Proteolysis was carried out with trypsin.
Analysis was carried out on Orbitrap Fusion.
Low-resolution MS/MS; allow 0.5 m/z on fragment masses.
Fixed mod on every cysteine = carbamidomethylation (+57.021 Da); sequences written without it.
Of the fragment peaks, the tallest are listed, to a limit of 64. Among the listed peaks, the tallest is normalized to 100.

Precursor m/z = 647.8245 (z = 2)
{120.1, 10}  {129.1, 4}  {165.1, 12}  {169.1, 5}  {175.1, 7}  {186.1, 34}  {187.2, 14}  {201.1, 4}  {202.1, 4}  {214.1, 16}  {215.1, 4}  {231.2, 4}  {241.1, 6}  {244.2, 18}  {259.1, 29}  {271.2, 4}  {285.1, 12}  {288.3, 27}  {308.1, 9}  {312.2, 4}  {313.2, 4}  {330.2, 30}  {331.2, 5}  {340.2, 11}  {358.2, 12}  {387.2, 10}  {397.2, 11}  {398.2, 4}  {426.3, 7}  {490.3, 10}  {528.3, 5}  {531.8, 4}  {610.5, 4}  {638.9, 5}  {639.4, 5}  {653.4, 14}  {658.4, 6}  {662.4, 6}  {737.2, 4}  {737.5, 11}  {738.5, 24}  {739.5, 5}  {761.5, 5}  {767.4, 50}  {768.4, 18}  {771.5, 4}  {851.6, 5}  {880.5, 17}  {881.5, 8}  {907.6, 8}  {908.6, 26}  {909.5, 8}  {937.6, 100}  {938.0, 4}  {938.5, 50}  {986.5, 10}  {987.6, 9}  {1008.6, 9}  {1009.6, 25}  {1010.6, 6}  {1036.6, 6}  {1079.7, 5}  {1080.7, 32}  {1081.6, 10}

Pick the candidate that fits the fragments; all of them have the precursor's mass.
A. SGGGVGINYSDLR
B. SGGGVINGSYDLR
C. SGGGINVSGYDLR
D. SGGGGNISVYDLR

A
Matched b and y fragment ions: 12 for A, 8 for B, 5 for C and 6 for D.

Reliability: firm
Interpreted peaks: 175.1: y1, 231.2: a4, 241.1: b4-H2O, 259.1: b4, 271.2: y2-NH3, 288.3: y2, 330.2: a5, 340.2: b5-H2O, 358.2: b5, 397.2: b6-H2O, 398.2: b6-H2O isotope, 490.3: y4, 528.3: b7, 638.9: p-H2O^2+, 653.4: y5, 767.4: y6, 768.4: y6 isotope, 880.5: y7, 881.5: y7 isotope, 937.6: y8, 1036.6: y9